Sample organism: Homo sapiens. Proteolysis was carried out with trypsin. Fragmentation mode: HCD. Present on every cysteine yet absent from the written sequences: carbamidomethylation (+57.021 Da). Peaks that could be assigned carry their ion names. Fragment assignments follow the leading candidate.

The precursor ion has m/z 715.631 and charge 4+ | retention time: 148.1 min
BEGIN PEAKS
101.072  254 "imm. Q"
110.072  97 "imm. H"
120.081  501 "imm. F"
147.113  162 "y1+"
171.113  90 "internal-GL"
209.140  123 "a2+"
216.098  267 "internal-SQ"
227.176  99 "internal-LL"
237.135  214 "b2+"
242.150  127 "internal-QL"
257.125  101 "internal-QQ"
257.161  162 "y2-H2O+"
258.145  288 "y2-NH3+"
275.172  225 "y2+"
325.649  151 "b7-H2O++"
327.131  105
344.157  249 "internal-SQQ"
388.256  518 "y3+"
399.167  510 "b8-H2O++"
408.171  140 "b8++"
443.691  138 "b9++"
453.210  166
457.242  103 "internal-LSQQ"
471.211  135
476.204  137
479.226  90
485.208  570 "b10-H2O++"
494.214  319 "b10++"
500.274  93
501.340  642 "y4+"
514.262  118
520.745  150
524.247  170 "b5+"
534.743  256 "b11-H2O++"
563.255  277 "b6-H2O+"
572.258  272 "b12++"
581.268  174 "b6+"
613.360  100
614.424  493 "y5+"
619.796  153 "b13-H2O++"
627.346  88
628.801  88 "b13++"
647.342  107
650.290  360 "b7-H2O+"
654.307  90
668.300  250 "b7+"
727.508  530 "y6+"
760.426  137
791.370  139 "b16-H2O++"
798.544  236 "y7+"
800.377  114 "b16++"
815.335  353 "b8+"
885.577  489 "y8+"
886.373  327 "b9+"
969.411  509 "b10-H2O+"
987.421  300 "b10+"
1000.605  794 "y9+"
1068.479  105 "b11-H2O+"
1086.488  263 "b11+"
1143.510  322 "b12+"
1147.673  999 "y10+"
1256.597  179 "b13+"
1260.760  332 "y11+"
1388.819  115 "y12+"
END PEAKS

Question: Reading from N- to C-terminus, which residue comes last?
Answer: Lysine [K].

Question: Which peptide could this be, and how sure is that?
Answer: HVGTEGSM(ox)ATVGLSQQLFDSALLLLQK
Match confidence: 99%
Other contenders: nothing close